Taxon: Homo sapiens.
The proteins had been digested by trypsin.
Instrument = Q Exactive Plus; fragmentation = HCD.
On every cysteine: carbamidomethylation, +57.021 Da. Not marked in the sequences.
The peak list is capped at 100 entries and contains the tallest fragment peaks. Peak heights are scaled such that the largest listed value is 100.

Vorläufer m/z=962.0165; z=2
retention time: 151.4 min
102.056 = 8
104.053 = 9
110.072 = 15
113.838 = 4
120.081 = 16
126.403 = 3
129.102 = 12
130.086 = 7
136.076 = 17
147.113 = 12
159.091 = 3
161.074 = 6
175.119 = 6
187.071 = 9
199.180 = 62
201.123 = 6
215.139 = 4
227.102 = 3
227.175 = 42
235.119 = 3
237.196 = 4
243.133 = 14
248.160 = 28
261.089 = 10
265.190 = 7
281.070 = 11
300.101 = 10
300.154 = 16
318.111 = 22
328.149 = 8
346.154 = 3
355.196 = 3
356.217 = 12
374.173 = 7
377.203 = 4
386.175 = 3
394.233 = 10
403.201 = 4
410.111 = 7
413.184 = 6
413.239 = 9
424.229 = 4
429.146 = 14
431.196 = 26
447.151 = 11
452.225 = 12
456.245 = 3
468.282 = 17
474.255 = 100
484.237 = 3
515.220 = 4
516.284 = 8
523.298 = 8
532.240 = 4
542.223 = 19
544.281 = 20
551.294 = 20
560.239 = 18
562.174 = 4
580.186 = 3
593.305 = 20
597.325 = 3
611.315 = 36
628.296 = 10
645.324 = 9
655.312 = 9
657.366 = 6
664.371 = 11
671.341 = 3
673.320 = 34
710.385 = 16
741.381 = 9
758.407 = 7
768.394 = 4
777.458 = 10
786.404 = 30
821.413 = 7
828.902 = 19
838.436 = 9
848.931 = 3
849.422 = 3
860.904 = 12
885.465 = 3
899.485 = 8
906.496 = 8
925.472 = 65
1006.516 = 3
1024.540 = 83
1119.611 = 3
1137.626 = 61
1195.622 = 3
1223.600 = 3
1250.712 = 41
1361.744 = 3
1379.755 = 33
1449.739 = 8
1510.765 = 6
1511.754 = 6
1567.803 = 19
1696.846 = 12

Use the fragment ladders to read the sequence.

The precursor is at m/z 962.0165, its charge is 2+, and its neutral mass is 1922.018 Da.

y series, read from the C-terminus, starting from water plus a proton (19.018):
y1 147.113: +128.095 = K
y2 248.160: +101.047 = T
y3 377.203: +129.043 = E
y4 474.255: +97.052 = P
y5 611.315: +137.060 = H
y6 710.385: +99.070 = V
y7 838.436: +128.051 = Q
y8 925.472: +87.036 = S
y9 1024.540: +99.068 = V
y10 1137.626: +113.086 = L/I
y11 1250.712: +113.086 = L/I
y12 1379.755: +129.043 = E
y14 1567.803: +188.048 = a gap consistent with G + M
y15 1696.846: +129.043 = E
From the final y ion to the full peptide (MH+): 226.18 = a mass that would fit L/I + L/I

b ladder from the N-terminus, baseline proton = 1.007:
b2 227.175: +226.168 = a mass that would fit L/I + L/I
b3 356.217: +129.042 = E
b4 413.239: +57.022 = G
b5 544.281: +131.042 = M
b6 673.320: +129.039 = E
b7 786.404: +113.084 = L/I
b8 899.485: +113.081 = L/I

From these steps alone: <226.168>EGMELLVSQVHPETK. Mass does not tell L from I, so L stands for either.

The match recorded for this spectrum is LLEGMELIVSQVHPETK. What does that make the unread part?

The gap of 226.168 is LL, calculated 226.168.
Total: 1922.018 Da calculated, 1922.018 Da from the precursor.

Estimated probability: 0.99
What each peak is: 102.056 [immonium E]; 104.053 [immonium M]; 110.072 [immonium H]; 129.102 [y1-H2O]; 130.086 [y1-NH3]; 147.113 [y1]; 187.071 [int. EG]; 199.180 [a2]; 215.139 [int. LE-CO]; 227.102 [int. PE]; 227.175 [b2]; 235.119 [int. HP]; 243.133 [int. LE]; 248.160 [y2]; 261.089 [int. ME]; 300.101 [int. EGM-H2O]; 300.154 [int. LEG]; 318.111 [int. EGM]; 328.149 [int. PET]; 356.217 [b3]; 374.173 [int. MEL]; 377.203 [y3]; 413.239 [b4]; 431.196 [int. LEGM]; 447.151 [int. EGME]; 452.225 [int. SQVH]; 456.245 [y4-H2O]; 474.255 [y4]; 516.284 [a5]; 544.281 [b5]; 593.305 [y5-H2O]; 611.315 [y5]; 645.324 [a6]; 655.312 [b6-H2O]; 673.320 [b6]; 710.385 [y6]; 758.407 [a7]; 768.394 [b7-H2O]; 786.404 [b7]; 821.413 [y7-NH3]; 838.436 [y7]; 848.931 [y15^2]; 899.485 [b8]; 925.472 [y8]; 1024.540 [y9]; 1119.611 [y10-H2O]; 1137.626 [y10]; 1250.712 [y11]; 1361.744 [y12-H2O]; 1379.755 [y12]; 1567.803 [y14]; 1696.846 [y15]